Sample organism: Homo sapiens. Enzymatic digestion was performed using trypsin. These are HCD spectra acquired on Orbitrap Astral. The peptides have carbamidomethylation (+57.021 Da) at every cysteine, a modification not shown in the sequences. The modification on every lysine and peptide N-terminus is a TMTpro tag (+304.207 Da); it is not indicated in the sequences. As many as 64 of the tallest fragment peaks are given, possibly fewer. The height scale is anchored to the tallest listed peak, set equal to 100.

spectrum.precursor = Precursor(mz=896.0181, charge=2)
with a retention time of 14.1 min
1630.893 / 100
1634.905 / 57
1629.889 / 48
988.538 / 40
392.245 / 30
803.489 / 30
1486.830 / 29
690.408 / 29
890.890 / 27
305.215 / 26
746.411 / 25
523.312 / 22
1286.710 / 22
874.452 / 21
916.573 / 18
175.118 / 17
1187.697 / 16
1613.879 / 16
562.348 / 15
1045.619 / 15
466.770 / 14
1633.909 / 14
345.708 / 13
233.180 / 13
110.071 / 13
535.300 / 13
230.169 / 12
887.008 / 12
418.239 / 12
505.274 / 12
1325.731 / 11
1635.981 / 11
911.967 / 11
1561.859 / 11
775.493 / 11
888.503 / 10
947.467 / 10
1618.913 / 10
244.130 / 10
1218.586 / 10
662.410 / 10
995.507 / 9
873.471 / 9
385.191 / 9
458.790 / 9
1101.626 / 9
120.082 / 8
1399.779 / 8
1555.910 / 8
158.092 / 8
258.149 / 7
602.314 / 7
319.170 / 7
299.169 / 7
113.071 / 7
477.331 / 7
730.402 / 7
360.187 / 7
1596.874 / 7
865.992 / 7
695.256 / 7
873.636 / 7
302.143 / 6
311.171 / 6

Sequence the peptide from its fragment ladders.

The neutral mass calculated from the precursor m/z 896.0181 and charge 2+ is 1790.022 Da.

Here is the y series, read from the C-terminus and starting from water plus a proton (19.018):
y1 175.118: +156.100 = R
y3 319.170: +144.052 = a gap that fits G + S (order open)
y4 418.239: +99.069 = V
y5 505.274: +87.035 = S
y ion 746.411: +241.137 = a gap that fits L/I + Q (order open)
y ion 988.538: +242.127 = a gap that fits E + L/I (order open)
y ion 1101.626: +113.088 = L/I
y ion 1286.710: +185.084 = a gap that fits A + N, or G + Q (order open)
y ion 1399.779: +113.069 = L/I
Last y -> MH+ (whole peptide): 391.25 = S with the terminal +304.21

b series, reading in from the N-terminus, initial value a proton (1.007):
b1 392.245: +391.238 = S with the terminal +304.21
b3 562.348: +170.103 = a gap that fits A + V, or G + L/I (order open)
b4 690.408: +128.060 = Q
b5 803.489: +113.081 = L/I
b6 916.573: +113.084 = L/I
b7 1045.619: +129.046 = E
b9 1187.697: +142.078 = a mass that would fit A + A

Joining the ladders at b 562.348 and y 1286.710: 57.02 = G
Joining the ladders at b 1187.697 and y 505.274: 99.07 = V

These singly charged ions give only part of the sequence: SLGQLLE(142.078 Da)VSV(144.052 Da)R. Leu and Ile weigh the same, so both are written L.

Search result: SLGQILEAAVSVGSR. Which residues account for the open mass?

AA weighs 142.074, for the gap of 142.078.
GS weighs 144.053, for the gap of 144.052.
Peptide mass: 1790.022 Da (calculated).

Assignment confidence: 99%
What each peak is: y10 = 988.54, b1 = 392.25, b5 = 803.49, b4 = 690.41, whole tag = 305.22, y8 = 746.41, y13 = 1286.71, b6 = 916.57, y1 = 175.12, b9 = 1187.70, b3 = 562.35, b7 = 1045.62, prec-18(2+) = 887.01, y4 = 418.24, y5 = 505.27, a5 = 775.49, SVG internal = 244.13, a4 = 662.41, y11 = 1101.63, y14 = 1399.78, y1-17 = 158.09, y3 = 319.17, LGQ internal = 299.17, a2 = 477.33, y3-17 = 302.14